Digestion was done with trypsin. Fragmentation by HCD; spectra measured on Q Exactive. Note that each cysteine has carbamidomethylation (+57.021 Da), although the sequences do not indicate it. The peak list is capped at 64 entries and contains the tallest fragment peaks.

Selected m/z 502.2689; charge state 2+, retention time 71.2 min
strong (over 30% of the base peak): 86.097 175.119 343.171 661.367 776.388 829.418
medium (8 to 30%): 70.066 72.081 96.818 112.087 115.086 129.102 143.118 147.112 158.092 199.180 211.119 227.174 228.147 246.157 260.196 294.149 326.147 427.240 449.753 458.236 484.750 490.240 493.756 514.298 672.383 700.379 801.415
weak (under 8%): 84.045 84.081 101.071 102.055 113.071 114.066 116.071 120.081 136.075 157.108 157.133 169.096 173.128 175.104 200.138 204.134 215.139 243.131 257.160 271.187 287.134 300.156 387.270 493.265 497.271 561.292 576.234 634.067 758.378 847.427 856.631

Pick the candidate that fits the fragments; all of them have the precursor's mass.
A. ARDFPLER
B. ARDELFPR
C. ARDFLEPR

Answer: A
Matched b and y ions per candidate: 10 for A, 6 for B and 8 for C.

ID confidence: 0.99
Matched peaks:
imm P 70.066
imm E-H2O 84.045
imm L/I 86.097
imm E 102.055
imm R-NH3 112.087
imm F 120.081
y1-H2O 157.108
y1-NH3 158.092
y1 175.119
b2-NH3 211.119
internal LE-CO 215.139
b2 228.147
internal LE 243.131
y2-NH3 287.134
b5^2 294.149
b3-NH3 326.147
b3 343.171
y7-NH3^2 458.236
b4 490.240
precursor-H2O^2 493.265
precursor-NH3^2 493.756
y4-NH3 497.271
y4 514.298
y5 661.367
a6 672.383
b6 700.379
y6-H2O 758.378
y6 776.388
b7 829.418